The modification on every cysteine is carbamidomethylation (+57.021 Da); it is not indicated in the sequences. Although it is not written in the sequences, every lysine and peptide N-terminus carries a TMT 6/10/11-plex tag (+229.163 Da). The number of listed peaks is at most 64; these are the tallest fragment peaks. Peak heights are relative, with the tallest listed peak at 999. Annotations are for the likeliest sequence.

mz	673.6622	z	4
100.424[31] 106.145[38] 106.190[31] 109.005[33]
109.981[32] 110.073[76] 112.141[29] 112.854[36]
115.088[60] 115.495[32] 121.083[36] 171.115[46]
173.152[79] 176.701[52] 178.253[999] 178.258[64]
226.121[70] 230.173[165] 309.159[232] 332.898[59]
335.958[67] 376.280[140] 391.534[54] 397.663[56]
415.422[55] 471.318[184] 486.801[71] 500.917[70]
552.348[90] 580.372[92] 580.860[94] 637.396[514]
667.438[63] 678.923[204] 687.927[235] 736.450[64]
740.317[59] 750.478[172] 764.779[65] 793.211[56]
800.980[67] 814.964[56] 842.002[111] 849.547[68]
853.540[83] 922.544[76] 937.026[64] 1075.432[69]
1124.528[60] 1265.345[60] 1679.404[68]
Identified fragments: imm. H at 110.07, GI internal at 171.12, PQ internal at 226.12, intact tag at 230.17, y1+ at 376.28, b3+ at 471.32, b8-H2O++ at 486.80, b9++ at 552.35, y3+ at 580.37, b10++ at 580.86, y4+ at 637.40, b5+ at 667.44, b12-H2O++ at 678.92, b12++ at 687.93, b13++ at 736.45, y5+ at 750.48, b15-H2O++ at 842.00, y6+ at 849.55, b7+ at 853.54
Hits:
- AGIPVVSHLGLTPQTAAVLGGFK [confident, 99%]
Modified residues: only the fixed ones; Chemical formula: C119[13C]8H209N29[15N]2O32; Calculated monoisotopic mass: 2690.5889 Da; Mass error: +11.4 ppm; Bond coverage: 12 of 22; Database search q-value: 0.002; Observed mass: 2690.620 Da

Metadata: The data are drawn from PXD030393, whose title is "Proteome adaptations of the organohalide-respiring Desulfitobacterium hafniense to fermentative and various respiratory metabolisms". Source species: Desulfitobacterium hafniense DCB-2. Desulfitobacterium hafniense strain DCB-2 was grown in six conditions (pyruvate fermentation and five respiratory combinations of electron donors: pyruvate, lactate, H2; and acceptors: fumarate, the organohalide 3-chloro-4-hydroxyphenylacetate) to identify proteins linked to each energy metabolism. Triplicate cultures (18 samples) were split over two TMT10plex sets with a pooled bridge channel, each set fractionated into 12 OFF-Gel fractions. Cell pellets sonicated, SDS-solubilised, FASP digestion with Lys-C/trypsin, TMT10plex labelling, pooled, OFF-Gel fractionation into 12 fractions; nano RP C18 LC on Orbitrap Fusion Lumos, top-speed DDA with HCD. Experimental condition: strain: DCB-2; material: cells; extract: OFF-Gel peptide fraction; fraction: 12. Protein digestion was performed with trypsin. Peptides were fragmented with HCD and the spectra were recorded on Orbitrap Fusion Lumos.